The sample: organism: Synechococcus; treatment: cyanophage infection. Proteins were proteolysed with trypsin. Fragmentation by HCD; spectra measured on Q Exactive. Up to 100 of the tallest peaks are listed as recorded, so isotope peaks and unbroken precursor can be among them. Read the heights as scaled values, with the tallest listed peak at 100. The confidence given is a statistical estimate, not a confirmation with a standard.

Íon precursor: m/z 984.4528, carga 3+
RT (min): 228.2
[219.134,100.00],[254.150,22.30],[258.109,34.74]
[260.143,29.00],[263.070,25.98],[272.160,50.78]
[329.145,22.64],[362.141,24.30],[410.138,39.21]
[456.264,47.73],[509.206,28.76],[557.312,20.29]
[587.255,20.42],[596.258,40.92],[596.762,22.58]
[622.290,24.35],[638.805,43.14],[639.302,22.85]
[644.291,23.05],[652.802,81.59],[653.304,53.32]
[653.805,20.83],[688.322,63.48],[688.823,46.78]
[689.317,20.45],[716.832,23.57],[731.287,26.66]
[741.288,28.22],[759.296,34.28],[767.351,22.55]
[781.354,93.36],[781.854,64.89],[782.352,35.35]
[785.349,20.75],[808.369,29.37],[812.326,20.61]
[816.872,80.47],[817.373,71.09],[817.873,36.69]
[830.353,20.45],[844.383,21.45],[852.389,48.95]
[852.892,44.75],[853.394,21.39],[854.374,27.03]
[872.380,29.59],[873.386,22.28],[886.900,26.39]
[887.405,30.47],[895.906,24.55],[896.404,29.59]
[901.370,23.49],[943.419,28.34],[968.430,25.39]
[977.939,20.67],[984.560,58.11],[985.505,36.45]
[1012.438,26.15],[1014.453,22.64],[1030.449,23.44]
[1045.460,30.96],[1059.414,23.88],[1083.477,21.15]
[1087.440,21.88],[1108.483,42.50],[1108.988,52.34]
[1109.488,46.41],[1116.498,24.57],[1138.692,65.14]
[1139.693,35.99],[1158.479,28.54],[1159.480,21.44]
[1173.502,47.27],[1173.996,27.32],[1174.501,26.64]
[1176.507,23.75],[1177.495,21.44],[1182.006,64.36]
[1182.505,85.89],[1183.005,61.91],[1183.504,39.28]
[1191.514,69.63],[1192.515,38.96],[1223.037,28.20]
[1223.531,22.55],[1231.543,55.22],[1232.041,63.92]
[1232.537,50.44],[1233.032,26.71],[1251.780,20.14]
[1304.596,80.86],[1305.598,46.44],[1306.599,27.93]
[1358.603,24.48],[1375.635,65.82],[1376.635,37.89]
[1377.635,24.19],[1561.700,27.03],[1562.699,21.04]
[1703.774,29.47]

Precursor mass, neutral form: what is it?
2950.337 Da [(m/z − 1.00728) × 3].

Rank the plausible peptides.
KMPVTTGDC(cam)SNIAGEAASYFDM(ox)VISAIS - high

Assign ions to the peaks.
y2 (219.13) | AGE internal (258.11) | b2 (260.14) | DM(ox) internal (263.07) | y3-H2O (272.16) | AGEA internal (329.15) | DM(ox)V internal (362.14) | FDM(ox) internal (410.14) | b4 (456.26) | FDM(ox)V internal (509.21) | b5 (557.31) | b11-H2O++ (587.26) | b11++ (596.26) | b11++ isotope (596.76) | b12-NH3++ (644.29) | b12++ (652.80) | b12++ isotope (653.30) | b12++ 2nd isotope (653.81) | b13++ (688.32) | b13++ isotope (688.82) | b14++ (716.83) | b15++ (781.35) | b15++ isotope (781.85) | b15++ 2nd isotope (782.35) | b16++ (816.87) | b16++ isotope (817.37) | b16++ 2nd isotope (817.87) | b17++ (852.39) | b17++ isotope (852.89) | b17++ 2nd isotope (853.39) | b18-H2O++ (886.90) | b18-H2O++ isotope (887.41) | b18++ (895.91) | b18++ isotope (896.40) | b19-H2O++ (968.43) | b21++ (1108.48) | b21++ isotope (1108.99) | b21++ 2nd isotope (1109.49) | b11-H2O (1173.50) | b11-H2O isotope (1174.50) | b22++ (1182.01) | b22++ isotope (1182.51) | b22++ 2nd isotope (1183.01) | b22++ 3rd isotope (1183.50) | b11 (1191.51) | b11 isotope (1192.52) | b23++ (1231.54) | b23++ isotope (1232.04) | b23++ 2nd isotope (1232.54) | b23++ 3rd isotope (1233.03) | b12 (1304.60) | b12 isotope (1305.60) | b12 2nd isotope (1306.60) | b13-NH3 (1358.60) | b13 (1375.64) | b13 isotope (1376.64) | b13 2nd isotope (1377.64) | b15 (1561.70) | b15 isotope (1562.70) | b17 (1703.77)

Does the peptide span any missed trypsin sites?
The count is 1, after K1.

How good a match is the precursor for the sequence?
The error is -1.1 ppm relative to the theoretical m/z of 984.4539.

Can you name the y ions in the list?
y2.

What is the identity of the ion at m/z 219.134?
m/z 219.134 is y2: the last 2 residues (IS), charge 1+.